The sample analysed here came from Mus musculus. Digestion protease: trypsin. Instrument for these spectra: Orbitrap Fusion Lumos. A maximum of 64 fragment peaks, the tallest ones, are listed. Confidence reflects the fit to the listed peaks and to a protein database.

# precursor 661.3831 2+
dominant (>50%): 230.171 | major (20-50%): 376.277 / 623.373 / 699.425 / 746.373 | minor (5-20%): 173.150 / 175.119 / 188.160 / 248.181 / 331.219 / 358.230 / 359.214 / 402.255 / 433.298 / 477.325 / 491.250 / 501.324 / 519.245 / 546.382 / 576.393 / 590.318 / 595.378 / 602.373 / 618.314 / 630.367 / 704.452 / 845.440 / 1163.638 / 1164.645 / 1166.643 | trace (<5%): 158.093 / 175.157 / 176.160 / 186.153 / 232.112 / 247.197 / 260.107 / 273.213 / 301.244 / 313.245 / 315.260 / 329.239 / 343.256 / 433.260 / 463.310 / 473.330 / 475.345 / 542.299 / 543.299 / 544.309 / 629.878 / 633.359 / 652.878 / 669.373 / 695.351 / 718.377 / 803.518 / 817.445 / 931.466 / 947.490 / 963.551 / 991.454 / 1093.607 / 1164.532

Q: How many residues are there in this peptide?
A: Its length is 7 residues.

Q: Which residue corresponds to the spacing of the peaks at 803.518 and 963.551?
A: gap=160.033; residue=cysteine (C) with carbamidomethylation; residue mass=160.031

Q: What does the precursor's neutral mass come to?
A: Result 1320.752 Da; calc: (m/z − 1.00728) × 2.

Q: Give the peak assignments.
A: 376.277 (y(1) +K[+229.1629]); 477.325 (y(2) +T); 576.393 (y(3) +V); 704.452 (y(4) +Q); 803.518 (y(5) +V); 963.551 (y(6) +C[+57.0215]); 359.214 (b(1) +[+229.1629]-E); 519.245 (b(2) +C[+57.0215]); 618.314 (b(3) +V); 746.373 (b(4) +Q); 845.440 (b(5) +V); 331.219 (a(1)); 491.250 (a(2)); 590.318 (a(3)); 718.377 (a(4)); 817.445 (a(5)); 230.171 (intact tag)

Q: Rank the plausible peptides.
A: [+229.1629]-EC[+57.0215]VQVTK[+229.1629]
Assignment confidence: 99%
Not ruled out: none found

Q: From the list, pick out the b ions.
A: b1, b2, b3, b4 and b5.